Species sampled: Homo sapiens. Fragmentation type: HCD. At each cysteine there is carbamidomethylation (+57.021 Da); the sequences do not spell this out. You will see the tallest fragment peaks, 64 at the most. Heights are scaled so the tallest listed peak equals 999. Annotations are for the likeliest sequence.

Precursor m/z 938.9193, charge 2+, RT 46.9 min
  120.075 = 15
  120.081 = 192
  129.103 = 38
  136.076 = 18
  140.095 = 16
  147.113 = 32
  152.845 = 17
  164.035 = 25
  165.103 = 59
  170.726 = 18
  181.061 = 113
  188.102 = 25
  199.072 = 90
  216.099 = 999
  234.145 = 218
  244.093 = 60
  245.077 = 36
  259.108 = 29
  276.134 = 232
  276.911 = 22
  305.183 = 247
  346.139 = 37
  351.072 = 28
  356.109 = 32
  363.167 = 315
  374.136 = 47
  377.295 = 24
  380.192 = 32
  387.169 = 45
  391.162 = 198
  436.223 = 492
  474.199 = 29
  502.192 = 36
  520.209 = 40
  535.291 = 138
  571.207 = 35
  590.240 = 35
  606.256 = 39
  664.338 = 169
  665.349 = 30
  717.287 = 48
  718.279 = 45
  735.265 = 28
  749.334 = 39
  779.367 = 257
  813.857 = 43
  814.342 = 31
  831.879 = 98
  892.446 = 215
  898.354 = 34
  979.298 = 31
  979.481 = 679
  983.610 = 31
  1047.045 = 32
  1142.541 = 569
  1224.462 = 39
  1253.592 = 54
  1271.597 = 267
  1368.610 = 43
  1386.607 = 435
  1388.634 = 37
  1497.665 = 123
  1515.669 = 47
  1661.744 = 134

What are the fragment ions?
y1 +K 147.113
y2 +S 234.145
y3 +A 305.183
y4 +M 436.223
y5 +V 535.291
y6 +E 664.338
y7 +D 779.367
y8 +L 892.446
y9 +S 979.481
y10 +Y 1142.541
y11 +E 1271.597
y12 +D 1386.607
y14 +FQ 1661.744
b2 +SQ 216.099
b3 +F 363.167
b5 +QD 606.256
b7 +EY 898.354
y1-H2O 129.103
y11-H2O 1253.592
y12-H2O 1368.610
y13-NH3 1497.665
y13-NH3++ 749.334
b2-NH3 199.072
b3-NH3 346.139
b4-NH3 474.199
b6-H2O 717.287
b6-NH3 718.279
a2 188.102
int(QD) 244.093
int(DE) 245.077
int(QF) 276.134
int(FQD) 391.162
int(FQDE) 520.209
imm(F) 120.081
imm(Y) 136.076

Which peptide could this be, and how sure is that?
- SQFQDEYSLDEVMASK, 99%